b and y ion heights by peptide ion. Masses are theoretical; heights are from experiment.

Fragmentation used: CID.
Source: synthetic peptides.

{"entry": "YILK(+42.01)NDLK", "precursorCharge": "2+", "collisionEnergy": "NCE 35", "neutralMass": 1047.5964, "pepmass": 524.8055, "peaks": [[260.20, 900, "y2"], [277.15, 2600, "b2"], [375.22, 100, "y3"], [386.73, 1500, "y6++"], [390.24, 400, "b3"], [443.27, 200, "y7++"], [489.27, 1100, "y4"], [560.34, 400, "b4"], [659.37, 2100, "y5"], [772.46, 10000, "y6"], [789.41, 1100, "b6"], [885.54, 400, "y7"], [902.50, 300, "b7"]]}

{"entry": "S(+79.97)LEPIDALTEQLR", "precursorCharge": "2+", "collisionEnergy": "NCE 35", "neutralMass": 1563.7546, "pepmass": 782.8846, "peaks": [[281.09, 1000, "b2"], [288.20, 200, "y2"], [410.13, 3000, "b3"], [415.74, 100, "y7++"], [416.26, 1000, "y3"], [473.25, 100, "y8++"], [507.19, 200, "b4"], [529.80, 300, "y9++"], [545.30, 900, "y4"], [578.32, 3799, "y10++"], [620.27, 900, "b5"], [642.84, 1300, "y11++"], [646.35, 3201, "y5"], [699.39, 500, "y12++"], [735.30, 1200, "b6"], [759.44, 3601, "y6"], [806.33, 300, "b7"], [830.47, 1200, "y7"], [919.42, 500, "b8"], [945.50, 1600, "y8"], [1020.46, 200, "b9"], [1058.58, 100, "y9"], [1149.51, 400, "b10"], [1155.64, 10000, "y10"], [1277.57, 300, "b11"], [1390.65, 500, "b12"]]}

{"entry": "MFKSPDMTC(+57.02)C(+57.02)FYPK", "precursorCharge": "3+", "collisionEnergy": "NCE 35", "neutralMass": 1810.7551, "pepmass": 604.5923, "peaks": [[244.17, 2500, "y2"], [279.12, 1100, "b2"], [353.67, 500, "b6++"], [357.67, 400, "y5++"], [407.23, 2400, "y3"], [419.19, 600, "b7++"], [437.68, 1600, "y6++"], [469.71, 1801, "b8++"], [488.21, 2800, "y7++"], [494.24, 500, "b4"], [549.72, 700, "b9++"], [553.73, 900, "y8++"], [554.30, 1700, "y4"], [591.30, 300, "b5"], [629.74, 200, "b10++"], [659.77, 300, "y10++"], [703.28, 2400, "y11++"], [706.32, 1300, "b6"], [714.33, 3101, "y5"], [767.33, 7798, "y12++"], [784.81, 4099, "b12++"], [833.33, 900, "b13++"], [837.36, 1300, "b7"], [840.86, 10000, "y13++"], [874.36, 4600, "y6"], [938.41, 800, "b8"], [975.41, 1600, "y7"], [1098.44, 100, "b9"], [1106.45, 300, "y8"]]}

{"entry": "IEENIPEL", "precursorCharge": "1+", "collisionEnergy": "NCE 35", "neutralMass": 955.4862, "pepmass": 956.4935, "peaks": [[358.20, 1400, "y3"], [372.18, 300, "b3"], [471.28, 300, "y4"], [486.22, 1700, "b4"], [599.30, 10000, "b5"], [696.36, 200, "b6"], [714.37, 200, "y6"], [825.40, 1200, "b7"], [843.41, 300, "y7"]]}